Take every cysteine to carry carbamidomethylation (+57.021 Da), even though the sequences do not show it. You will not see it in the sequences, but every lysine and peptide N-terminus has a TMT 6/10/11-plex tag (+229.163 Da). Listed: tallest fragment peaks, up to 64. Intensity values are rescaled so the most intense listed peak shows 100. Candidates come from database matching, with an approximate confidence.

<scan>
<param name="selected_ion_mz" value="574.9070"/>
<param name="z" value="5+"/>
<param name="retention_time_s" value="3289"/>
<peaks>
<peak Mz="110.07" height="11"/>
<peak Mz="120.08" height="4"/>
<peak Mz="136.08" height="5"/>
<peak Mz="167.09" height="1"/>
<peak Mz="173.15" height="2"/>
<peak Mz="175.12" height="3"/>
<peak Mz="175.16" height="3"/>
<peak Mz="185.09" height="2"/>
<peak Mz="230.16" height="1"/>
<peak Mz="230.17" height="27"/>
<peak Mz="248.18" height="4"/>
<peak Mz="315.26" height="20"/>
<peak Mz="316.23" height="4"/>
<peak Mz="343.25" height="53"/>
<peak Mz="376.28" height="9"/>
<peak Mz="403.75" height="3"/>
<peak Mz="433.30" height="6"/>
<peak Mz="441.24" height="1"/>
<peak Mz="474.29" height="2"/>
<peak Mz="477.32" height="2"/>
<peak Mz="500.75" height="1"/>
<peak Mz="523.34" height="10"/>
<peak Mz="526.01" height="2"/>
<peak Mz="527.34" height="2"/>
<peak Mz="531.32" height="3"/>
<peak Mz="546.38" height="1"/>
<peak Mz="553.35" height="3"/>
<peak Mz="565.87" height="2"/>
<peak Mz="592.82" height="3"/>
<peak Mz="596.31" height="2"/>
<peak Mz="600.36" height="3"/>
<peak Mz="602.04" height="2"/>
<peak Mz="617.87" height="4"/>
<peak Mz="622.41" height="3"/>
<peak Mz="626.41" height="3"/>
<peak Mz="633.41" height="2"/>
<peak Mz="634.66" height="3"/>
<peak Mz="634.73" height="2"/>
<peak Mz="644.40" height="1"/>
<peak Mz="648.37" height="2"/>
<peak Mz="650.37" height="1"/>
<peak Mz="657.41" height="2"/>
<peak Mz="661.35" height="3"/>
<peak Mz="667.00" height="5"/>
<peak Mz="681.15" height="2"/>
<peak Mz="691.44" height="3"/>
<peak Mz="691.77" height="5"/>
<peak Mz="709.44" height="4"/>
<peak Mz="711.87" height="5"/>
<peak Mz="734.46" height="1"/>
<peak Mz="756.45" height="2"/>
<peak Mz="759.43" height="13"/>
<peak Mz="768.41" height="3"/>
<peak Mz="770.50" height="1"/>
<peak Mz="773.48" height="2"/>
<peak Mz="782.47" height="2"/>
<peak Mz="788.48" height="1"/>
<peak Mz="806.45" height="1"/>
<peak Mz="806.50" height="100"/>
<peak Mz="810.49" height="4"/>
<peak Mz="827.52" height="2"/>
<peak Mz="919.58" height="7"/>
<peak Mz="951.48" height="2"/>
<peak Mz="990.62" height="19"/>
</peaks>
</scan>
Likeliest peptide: IMGLDLPDGGHLTHGYMSDVKR
Reliability: 99%
Intensity explained: 41%
Bond coverage: 14 of 21
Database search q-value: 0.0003
Measured neutral mass: 2869.499 Da
Stretches of unproven order: G9-H11, G15-D19, V20-K21
Peak labels: 175.12 is y1 | 316.23 is y3^2 | 592.82 is y8^2 | 661.35 is y9^2 | 441.24 is y9^3 | 711.87 is y10^2 | 768.41 is y11^2 | 596.31 is y14^3 | 951.48 is y15^2 | 634.66 is y15^3 | 667.00 is y16^3 | 343.25 is b1 | 474.29 is b2 | 531.32 is b3 | 644.40 is b4 | 759.43 is b5 | 315.26 is a1 | 110.07 is imm(H) | 136.08 is imm(Y) | 230.17 is whole tag

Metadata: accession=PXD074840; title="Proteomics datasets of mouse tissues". The material is from Mus musculus. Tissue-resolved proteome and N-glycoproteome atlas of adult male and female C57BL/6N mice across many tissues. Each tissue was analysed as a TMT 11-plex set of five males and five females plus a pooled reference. Conditions of this sample: strain: C57BL/6N; sex: male and female mixed in TMT set. The proteins were cleaved with trypsin. Fragmentation by HCD; spectra measured on Orbitrap Exploris 240.